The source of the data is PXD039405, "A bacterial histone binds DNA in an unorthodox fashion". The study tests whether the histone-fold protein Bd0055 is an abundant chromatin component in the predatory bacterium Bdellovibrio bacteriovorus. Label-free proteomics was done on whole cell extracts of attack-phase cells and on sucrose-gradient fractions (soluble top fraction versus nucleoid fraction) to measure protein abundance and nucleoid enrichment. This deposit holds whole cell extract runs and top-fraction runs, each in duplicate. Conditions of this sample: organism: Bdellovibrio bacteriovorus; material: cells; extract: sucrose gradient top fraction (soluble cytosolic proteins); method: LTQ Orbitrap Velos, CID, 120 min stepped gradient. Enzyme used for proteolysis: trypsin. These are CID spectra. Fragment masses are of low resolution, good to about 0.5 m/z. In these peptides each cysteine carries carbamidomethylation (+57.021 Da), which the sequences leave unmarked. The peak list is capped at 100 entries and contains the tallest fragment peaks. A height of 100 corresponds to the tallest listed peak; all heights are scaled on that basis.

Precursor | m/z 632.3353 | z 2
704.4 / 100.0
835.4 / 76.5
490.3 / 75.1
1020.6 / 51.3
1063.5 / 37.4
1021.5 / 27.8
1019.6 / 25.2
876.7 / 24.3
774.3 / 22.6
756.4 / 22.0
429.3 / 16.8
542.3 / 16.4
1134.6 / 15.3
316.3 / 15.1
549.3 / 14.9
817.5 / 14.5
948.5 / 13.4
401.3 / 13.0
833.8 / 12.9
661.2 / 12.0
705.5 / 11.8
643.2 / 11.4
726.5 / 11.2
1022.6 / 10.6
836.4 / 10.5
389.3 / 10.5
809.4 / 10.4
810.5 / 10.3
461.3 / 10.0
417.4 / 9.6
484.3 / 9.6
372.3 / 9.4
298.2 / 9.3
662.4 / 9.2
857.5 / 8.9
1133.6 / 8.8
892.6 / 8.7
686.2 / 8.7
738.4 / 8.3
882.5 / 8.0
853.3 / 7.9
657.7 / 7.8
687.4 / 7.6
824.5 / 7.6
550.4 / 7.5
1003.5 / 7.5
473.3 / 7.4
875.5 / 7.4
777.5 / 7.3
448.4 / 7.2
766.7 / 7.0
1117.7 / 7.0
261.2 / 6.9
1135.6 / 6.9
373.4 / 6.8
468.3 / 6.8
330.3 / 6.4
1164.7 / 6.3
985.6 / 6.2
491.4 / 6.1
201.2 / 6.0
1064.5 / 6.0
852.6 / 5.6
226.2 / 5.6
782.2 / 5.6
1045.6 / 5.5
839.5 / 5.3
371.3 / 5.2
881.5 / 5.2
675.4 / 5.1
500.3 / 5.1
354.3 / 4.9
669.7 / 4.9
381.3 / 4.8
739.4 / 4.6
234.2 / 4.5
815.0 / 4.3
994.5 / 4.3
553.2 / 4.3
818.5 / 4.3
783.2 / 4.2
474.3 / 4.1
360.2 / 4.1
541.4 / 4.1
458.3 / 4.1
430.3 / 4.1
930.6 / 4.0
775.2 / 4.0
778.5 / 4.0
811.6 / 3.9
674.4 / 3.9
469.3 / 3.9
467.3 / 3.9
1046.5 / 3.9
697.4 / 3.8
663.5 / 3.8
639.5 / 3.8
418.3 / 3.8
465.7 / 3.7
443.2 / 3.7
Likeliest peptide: VTDLMTLTQNK (confidence 99%)
Calculated monoisotopic mass: 1262.6540 Da
Error: +1.6 ppm
Cleavages seen: 10 of 10
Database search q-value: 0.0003
From protein: Chromosome partition protein Smc (B9G79_17490, A0A1Z3NCN8)
Protein positions: 351-361
Residues the ladder does not order: none
Annotation:
- b2, 201.2
- y2, 261.2
- b3-H2O, 298.2
- b3, 316.3
- y3-NH3, 372.3
- y3, 389.3
- a4, 401.3
- b4, 429.3
- b4 isotope, 430.3
- y4-NH3, 473.3
- y4, 490.3
- y4 isotope, 491.4
- b5-H2O, 542.3
- b6-H2O, 643.2
- b6, 661.2
- y6, 704.4
- y6 isotope, 705.5
- b7-H2O, 756.4
- b7, 774.3
- b7 isotope, 775.2
- y7-H2O, 817.5
- y7, 835.4
- y7 isotope, 836.4
- b8-H2O, 857.5
- b8, 875.5
- y8-H2O, 930.6
- y8, 948.5
- b9, 1003.5
- y9-H2O, 1045.6
- y9, 1063.5
- y9 isotope, 1064.5
- b10, 1117.7
- y10, 1164.7